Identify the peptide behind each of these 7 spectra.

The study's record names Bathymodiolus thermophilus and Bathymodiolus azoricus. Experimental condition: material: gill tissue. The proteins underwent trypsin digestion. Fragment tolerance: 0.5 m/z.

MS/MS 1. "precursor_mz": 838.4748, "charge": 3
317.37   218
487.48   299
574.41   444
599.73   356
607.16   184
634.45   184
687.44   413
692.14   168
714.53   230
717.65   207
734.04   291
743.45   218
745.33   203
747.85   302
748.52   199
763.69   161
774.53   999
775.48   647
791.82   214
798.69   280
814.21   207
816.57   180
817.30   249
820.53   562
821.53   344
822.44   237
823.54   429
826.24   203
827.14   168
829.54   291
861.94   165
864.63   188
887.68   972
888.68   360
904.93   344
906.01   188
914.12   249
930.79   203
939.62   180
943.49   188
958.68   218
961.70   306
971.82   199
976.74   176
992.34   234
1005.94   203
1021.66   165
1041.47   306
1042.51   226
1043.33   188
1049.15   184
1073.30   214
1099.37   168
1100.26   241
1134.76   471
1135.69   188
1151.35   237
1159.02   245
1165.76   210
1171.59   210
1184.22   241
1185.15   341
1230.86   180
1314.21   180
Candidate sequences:
1. VSVLTVDELNTLGDGLISISAVAVK - 90%
Bond coverage: 10 of 24
Fragment assignments:
y3	317.37
y5	487.48
y6	574.41
y7	687.44
b7	714.53
b15-18^2	748.52
y8	774.53
y8 isotope	775.48
b16^2	814.21
y9	887.68
y9 isotope	888.68
b18^2	914.12
b19-18^2	961.70
b22^2	1099.37
b23^2	1134.76
b11	1171.59
b24^2	1184.22

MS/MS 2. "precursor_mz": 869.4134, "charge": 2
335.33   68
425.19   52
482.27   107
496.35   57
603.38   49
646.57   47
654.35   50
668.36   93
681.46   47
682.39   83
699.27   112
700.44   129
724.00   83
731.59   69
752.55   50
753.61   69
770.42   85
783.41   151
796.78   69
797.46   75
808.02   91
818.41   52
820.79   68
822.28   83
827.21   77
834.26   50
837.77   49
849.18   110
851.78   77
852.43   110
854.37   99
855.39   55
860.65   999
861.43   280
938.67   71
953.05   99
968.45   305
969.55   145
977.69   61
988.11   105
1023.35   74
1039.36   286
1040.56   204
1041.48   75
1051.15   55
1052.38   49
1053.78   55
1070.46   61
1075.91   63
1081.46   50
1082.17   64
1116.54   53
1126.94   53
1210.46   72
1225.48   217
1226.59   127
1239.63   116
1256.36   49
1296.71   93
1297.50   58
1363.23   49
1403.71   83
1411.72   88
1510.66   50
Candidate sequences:
1. QVVDAWANADWFTSK - 99%
Bond coverage: 11 of 14
Fragment assignments:
y3	335.33
b4-17	425.19
y4	482.27
b5-17	496.35
y5	668.36
b6-18	681.46
b6-17	682.39
b6	699.27
b7-18	752.55
b7	770.42
y6	783.41
y7	854.37
y7 isotope	855.39
precursor-18^2	860.65
y8	968.45
y8 isotope	969.55
y9	1039.36
b10	1070.46
y10	1225.48
y10 isotope	1226.59
b11-17	1239.63
y11	1296.71
b12	1403.71
y12	1411.72
y13	1510.66

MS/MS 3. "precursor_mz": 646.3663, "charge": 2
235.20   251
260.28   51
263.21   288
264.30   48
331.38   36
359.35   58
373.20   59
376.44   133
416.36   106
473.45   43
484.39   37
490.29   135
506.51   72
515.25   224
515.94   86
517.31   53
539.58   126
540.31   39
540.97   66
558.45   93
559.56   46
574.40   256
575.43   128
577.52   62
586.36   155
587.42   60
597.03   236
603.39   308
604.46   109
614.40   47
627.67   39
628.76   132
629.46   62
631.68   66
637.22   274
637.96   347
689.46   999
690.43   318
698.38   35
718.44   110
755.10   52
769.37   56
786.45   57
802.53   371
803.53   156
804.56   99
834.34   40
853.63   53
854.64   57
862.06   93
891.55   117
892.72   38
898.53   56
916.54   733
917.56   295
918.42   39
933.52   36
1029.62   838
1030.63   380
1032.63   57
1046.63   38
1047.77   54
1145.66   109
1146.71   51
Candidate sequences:
1. VYLNIDGTGVLK - 99%
Bond coverage: 11 of 11
Fragment assignments:
a2	235.20
y2	260.28
b2	263.21
y3	359.35
b3	376.44
y4	416.36
b4	490.29
y10^2	515.25
y5	517.31
y6	574.40
b5-17	586.36
b5-17 isotope	587.42
y11^2	597.03
b5	603.39
b5 isotope	604.46
precursor-18^2	637.22
y7	689.46
y7 isotope	690.43
b6	718.44
y8	802.53
y8 isotope	803.53
y9-18	898.53
y9	916.54
y9 isotope	917.56
b9	933.52
y10	1029.62
y10 isotope	1030.63
b10	1032.63
b11	1145.66
b11 isotope	1146.71

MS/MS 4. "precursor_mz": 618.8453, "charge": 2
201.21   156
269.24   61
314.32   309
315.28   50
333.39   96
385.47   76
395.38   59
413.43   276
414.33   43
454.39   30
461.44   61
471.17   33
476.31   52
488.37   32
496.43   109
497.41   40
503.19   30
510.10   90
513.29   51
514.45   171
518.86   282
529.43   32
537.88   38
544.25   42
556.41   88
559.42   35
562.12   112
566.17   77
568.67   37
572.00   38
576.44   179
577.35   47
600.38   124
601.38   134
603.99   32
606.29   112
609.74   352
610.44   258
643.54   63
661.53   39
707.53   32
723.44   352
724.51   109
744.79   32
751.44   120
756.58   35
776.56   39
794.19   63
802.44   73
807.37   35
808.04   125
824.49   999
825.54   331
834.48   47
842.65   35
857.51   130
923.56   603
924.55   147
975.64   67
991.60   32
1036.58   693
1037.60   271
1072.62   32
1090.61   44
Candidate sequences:
1. TVLVTFDQSVK - 99%
Bond coverage: 9 of 10
Fragment assignments:
b2	201.21
b3	314.32
y3	333.39
a4	385.47
b4-18	395.38
b4	413.43
b4 isotope	414.33
y4	461.44
b5-18	496.43
b5-18 isotope	497.41
y9-18^2	510.10
b5	514.45
y9^2	518.86
y5	576.44
y5 isotope	577.35
precursor-18^2	609.74
b6-18	643.54
b6	661.53
y6	723.44
y6 isotope	724.51
b7	776.56
y7	824.49
y7 isotope	825.54
y8	923.56
y8 isotope	924.55
b9	991.60
y9	1036.58
y9 isotope	1037.60
b10-18	1072.62
b10	1090.61

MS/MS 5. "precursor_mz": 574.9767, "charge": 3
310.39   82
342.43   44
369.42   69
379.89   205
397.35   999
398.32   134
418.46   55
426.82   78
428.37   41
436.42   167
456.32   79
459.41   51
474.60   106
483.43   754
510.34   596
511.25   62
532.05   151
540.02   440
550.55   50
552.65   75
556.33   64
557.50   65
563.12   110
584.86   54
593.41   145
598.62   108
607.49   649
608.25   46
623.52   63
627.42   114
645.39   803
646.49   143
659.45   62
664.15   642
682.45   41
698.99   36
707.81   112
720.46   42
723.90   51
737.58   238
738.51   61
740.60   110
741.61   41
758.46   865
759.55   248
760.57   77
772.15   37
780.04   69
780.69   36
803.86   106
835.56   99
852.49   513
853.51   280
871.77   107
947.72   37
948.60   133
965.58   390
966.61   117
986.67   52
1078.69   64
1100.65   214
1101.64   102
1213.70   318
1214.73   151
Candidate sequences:
1. VSDTEIILDNILSYK - 99%
Bond coverage: 8 of 14
Fragment assignments:
y2	310.39
y6^2	369.42
b7^2	379.89
y3	397.35
y3 isotope	398.32
y7^2	426.82
b8^2	436.42
y8^2	483.43
y4	510.34
y4 isotope	511.25
y9^2	540.02
b11-18^2	598.62
b11^2	607.49
y5	623.52
b6-18	627.42
b6	645.39
b6 isotope	646.49
b12^2	664.15
b13^2	707.81
y6-17	720.46
y6	737.58
y6 isotope	738.51
b7	758.46
b7 isotope	759.55
b14-18^2	780.04
y7	852.49
y7 isotope	853.51
y8-17	948.60
y8	965.58
y8 isotope	966.61
b9	986.67
y9	1078.69
b10	1100.65
b10 isotope	1101.64
b11	1213.70
b11 isotope	1214.73

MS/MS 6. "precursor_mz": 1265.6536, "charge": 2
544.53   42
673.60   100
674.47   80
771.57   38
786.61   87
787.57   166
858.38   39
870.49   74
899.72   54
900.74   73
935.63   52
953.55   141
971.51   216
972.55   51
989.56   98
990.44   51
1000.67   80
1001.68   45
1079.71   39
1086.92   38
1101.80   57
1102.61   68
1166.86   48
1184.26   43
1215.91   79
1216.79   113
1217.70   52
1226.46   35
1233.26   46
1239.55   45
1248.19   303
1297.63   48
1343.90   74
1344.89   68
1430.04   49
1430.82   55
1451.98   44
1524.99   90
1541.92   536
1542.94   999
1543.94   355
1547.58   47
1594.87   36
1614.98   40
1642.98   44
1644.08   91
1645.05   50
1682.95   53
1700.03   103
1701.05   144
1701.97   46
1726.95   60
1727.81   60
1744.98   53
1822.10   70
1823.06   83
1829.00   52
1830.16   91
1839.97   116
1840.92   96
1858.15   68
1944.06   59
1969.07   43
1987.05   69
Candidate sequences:
1. GSLTIDDEGTPTQNTTLIENGILK - 99%
Bond coverage: 13 of 23
Fragment assignments:
y5	544.53
y6	673.60
y14^2	771.57
y7	786.61
b9-18	870.49
y8	899.72
b10-18	971.51
b10-18 isotope	972.55
b10	989.56
b10 isotope	990.44
y9	1000.67
y9 isotope	1001.68
y10	1101.80
y11	1215.91
b13-18	1297.63
y12	1343.90
y12 isotope	1344.89
y14-17	1524.99
y14	1541.92
y15	1642.98
y16-17	1682.95
y16	1700.03
b17-18	1726.95
b17	1744.98
y17	1829.00
b18-18	1839.97
b18-18 isotope	1840.92
b18	1858.15
y18	1944.06
b19-18	1969.07
b19	1987.05

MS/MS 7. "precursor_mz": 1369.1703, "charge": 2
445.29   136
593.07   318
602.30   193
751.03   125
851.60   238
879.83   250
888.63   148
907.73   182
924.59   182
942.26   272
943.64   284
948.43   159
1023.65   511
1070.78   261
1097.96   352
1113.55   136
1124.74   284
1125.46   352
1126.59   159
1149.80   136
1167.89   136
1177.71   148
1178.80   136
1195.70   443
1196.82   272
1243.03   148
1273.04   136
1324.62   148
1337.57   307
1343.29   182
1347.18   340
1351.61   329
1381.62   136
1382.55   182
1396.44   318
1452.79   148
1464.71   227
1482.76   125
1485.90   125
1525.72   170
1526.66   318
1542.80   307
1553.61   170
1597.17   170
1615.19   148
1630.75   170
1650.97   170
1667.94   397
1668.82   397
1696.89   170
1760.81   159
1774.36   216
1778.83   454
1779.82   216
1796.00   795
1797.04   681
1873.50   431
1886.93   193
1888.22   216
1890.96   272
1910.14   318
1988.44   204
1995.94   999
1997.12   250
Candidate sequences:
1. LGSTGNVLSIQNATWATGDTGTESAGTK - 90%
Bond coverage: 8 of 27
Fragment assignments:
y9	851.60
b10-18	924.59
y11	1023.65
b11	1070.78
y12	1124.74
b12-17	1167.89
y13-18	1177.71
y13-18 isotope	1178.80
y13	1195.70
y13 isotope	1196.82
y15	1482.76
y17-17	1650.97
y17	1667.94
y17 isotope	1668.82
y18	1796.00
y18 isotope	1797.04
y19-18	1890.96
y20	1995.94
y20 isotope	1997.12